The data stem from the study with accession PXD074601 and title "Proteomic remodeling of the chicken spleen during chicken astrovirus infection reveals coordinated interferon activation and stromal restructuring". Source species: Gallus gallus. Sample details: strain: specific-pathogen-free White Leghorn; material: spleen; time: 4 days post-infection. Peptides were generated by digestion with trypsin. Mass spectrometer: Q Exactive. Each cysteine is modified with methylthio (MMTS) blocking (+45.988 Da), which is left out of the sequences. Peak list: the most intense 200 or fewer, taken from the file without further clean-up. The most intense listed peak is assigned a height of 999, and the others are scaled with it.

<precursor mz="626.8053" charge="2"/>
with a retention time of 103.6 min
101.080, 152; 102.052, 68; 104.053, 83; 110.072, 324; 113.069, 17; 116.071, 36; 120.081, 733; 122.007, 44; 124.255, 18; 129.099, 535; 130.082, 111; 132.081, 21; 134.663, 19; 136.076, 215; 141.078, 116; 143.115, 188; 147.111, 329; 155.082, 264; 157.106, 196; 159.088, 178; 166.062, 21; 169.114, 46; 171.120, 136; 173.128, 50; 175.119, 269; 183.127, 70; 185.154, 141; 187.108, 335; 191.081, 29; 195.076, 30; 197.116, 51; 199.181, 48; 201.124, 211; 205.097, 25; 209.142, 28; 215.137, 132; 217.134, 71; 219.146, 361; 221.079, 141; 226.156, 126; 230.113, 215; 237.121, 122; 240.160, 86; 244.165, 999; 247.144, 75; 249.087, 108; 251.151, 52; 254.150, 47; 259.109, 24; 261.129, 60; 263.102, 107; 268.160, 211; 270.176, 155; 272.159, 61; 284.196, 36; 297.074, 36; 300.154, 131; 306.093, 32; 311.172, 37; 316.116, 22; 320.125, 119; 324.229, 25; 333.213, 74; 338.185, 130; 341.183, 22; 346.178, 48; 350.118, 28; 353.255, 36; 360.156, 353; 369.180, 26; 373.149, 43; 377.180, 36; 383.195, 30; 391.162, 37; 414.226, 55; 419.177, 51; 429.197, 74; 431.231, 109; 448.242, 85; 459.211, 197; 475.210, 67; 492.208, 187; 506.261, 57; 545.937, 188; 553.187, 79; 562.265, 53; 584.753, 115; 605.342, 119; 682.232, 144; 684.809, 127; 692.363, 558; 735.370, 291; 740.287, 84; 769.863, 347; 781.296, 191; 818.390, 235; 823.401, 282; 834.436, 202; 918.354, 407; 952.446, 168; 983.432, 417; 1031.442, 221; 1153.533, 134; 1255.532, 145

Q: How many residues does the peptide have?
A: It contains 11 residues.

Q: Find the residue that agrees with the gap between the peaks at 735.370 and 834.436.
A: The two peaks differ by 99.066; this matches valine (V), residue mass 99.068.

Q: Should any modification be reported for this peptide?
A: No, none to report.

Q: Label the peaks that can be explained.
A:
imm(F) 120.081
y1 147.111
y2-H2O 226.156
y2 244.165
b3 270.176
y3-H2O 341.183
int(CVT) 350.118
int(FDP) 360.156
int(TQF) 377.180
int(QFD) 391.162
b4 419.177
int(TQFD) 492.208
y4 506.261
y6 735.370
y7 834.436
y8 983.432
y10 1153.533

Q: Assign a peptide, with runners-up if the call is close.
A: VGICVTQFDPK [0.99]

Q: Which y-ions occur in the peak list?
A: y1, y2, y4, y6, y7, y8 and y10.

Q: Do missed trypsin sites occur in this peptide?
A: Missed cleavages: none.